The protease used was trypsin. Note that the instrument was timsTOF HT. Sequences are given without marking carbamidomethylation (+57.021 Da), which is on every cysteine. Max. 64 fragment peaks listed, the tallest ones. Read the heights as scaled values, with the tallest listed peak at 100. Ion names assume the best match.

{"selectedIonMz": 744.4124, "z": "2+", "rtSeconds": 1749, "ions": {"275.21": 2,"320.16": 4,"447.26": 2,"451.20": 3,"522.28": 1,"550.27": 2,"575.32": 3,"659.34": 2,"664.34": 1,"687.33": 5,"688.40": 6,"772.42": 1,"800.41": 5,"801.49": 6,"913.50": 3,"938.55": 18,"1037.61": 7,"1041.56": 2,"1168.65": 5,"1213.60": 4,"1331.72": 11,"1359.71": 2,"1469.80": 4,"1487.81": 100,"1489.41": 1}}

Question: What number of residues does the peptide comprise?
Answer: Number of residues: 13.

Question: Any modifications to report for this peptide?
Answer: No modifications to list.

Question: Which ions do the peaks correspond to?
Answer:
prec 1487.81
y8 938.55
y11 1331.72
y9 1037.61
y7 801.49
y6 688.40
y10 1168.65
b6 687.33
b7 800.41
b3 320.16
b11 1213.60
b4 451.20
y5 575.32
b8 913.50
y4 447.26
y2 275.21
b5 550.27
b9 1041.56
a6 659.34
a5 522.28
a7 772.42

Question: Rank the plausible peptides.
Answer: GVYMVHIIQGDKK
Estimated confidence: confident, 99%

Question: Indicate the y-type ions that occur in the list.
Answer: y2, y4, y5, y6, y7, y8, y9, y10 and y11.

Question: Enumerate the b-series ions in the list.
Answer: b3, b4, b5, b6, b7, b8, b9 and b11.

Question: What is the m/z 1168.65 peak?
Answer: m/z 1168.65 is identified as y10, representing the last 10 residues (MVHIIQGDKK), charge 1+.